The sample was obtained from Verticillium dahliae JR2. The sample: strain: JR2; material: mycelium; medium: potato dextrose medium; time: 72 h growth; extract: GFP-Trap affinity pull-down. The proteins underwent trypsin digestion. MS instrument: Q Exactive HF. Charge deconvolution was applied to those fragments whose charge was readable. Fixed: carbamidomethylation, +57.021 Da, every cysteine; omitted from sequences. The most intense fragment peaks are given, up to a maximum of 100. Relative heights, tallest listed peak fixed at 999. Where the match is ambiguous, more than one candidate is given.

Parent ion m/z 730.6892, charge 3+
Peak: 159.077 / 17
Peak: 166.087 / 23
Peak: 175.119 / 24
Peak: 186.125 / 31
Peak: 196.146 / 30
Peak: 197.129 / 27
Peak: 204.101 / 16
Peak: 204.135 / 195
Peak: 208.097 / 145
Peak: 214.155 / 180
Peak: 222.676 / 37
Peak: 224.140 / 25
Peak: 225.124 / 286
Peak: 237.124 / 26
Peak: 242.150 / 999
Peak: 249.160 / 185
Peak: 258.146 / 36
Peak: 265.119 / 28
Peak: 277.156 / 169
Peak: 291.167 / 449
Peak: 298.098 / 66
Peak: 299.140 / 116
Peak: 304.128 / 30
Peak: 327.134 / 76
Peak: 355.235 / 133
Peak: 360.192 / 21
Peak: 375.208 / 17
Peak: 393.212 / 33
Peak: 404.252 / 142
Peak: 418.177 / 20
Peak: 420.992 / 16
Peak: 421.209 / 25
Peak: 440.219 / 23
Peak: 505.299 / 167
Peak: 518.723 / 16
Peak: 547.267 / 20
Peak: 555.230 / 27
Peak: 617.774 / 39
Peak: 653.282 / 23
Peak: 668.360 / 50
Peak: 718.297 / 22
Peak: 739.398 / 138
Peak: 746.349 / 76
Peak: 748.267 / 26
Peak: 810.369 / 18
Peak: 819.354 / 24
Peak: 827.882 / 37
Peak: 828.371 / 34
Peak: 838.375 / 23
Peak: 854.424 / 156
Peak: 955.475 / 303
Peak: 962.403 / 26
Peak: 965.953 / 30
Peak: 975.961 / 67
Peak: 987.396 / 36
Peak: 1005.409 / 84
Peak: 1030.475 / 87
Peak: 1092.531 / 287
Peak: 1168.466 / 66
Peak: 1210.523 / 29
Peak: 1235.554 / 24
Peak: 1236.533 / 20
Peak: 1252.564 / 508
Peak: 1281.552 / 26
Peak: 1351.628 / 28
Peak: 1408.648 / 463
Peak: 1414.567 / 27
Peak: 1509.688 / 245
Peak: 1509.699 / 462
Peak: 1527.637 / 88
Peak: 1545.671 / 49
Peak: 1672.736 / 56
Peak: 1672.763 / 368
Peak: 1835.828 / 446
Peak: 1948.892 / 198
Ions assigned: y2 = 204.135; y3 = 291.167; y4 = 404.252; y5 = 505.299; y6 = 668.360; y7 = 739.398; y8 = 854.424; y9 = 955.475; y10 = 1092.531; y11 = 1252.564; y12 = 1351.628; y13 = 1408.648; y14 = 1509.699; y15 = 1672.763; y16 = 1835.828; y17 = 1948.892; b2 = 242.150; b3 = 355.235; y2-H2O = 186.125; y11-H2O++ = 617.774; y14-H2O++ = 746.349; y15-H2O++ = 827.882; y15-NH3++ = 828.371; y17-H2O++ = 965.953; y18-NH3++ = 1030.475; b2-H2O = 224.140; b2-NH3 = 225.124; a2 = 214.155; int. TG = 159.077; int. YT-CO = 237.124; int. IY-CO = 249.160; int. TGV = 258.146; int. YT = 265.119; int. IY = 277.156; int. CH = 298.098; int. YY-CO = 299.140; int. YY = 327.134; int. TGVC = 418.177; int. YTGV = 421.209; int. IYY = 440.219
Best candidate: IQIYYTGVCHTDAYTLSGK
Probability correct: 0.99
Modified residues: only the fixed ones; Theoretical neutral mass: 2189.0463 Da; Share of listed intensity explained: 83%; Backbone bonds with an ion: 16 of 18; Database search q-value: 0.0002; From protein: S-(hydroxymethyl)glutathione dehydrogenase (BJF96_g2652, A0A2J8FS23); Residues: 40-58; Neutral mass: 2189.046 Da; Order taken from the database: I1-Q2, G18-K19